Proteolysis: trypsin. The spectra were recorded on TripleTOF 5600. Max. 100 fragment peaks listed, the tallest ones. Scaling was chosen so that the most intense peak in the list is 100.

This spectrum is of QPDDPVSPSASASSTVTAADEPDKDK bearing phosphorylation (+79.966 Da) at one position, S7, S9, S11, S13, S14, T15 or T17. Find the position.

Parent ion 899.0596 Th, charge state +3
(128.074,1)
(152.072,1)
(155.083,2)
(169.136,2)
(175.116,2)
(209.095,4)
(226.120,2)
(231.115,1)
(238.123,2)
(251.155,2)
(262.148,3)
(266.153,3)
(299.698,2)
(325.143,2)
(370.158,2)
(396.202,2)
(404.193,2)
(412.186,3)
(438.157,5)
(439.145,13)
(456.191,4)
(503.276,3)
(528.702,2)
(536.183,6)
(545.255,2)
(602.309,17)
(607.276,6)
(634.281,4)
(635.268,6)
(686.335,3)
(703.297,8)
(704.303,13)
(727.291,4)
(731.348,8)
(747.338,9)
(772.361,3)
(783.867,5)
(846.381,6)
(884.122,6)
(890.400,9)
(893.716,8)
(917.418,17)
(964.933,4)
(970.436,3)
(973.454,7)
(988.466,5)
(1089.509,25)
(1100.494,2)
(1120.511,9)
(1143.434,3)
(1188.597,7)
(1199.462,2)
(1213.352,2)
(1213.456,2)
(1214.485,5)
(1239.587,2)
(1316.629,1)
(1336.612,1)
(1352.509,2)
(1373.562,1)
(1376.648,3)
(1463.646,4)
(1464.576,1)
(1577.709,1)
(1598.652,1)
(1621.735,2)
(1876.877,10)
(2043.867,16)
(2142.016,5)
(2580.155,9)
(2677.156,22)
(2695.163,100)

A fit to y18^2 at 890.400 and y19 at 1876.877 is obtained with S7 and not with S9. Take y18^2 at 890.400, y16 at 1621.735 and y19 at 1876.877: this evidence fits S7 and not S11. A modification at S7 accounts for y18^2 at 890.400, y16 at 1621.735 and y19 at 1876.877, whereas one at S13 does not. Site assignment: S7 (QPDDPVS(+79.97)PSASASSTVTAADEPDKDK).

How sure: 0.98
Matched peaks: y5 at 602.309 | y6 at 731.348 | y7 at 846.381 | y8 at 917.418 | y9 at 988.466 | y10 at 1089.509 | y10^2 at 545.255 | y11 at 1188.597 | y13 at 1376.648 | y16 at 1621.735 | y18^2 at 890.400 | y19 at 1876.877 | y20 at 2043.867 | y22^2 at 1120.511 | b2 at 226.120 | y9-H2O at 970.436 | y20-H3PO4^2 at 973.454 | y22-H3PO4 at 2142.016 | b2-NH3 at 209.095 | b4-H2O at 438.157 | b4-NH3 at 439.145 | b6-H2O at 634.281 | b6-NH3 at 635.268 | b11-H2O at 1143.434 | b12-H2O at 1214.485 | parent at 2695.163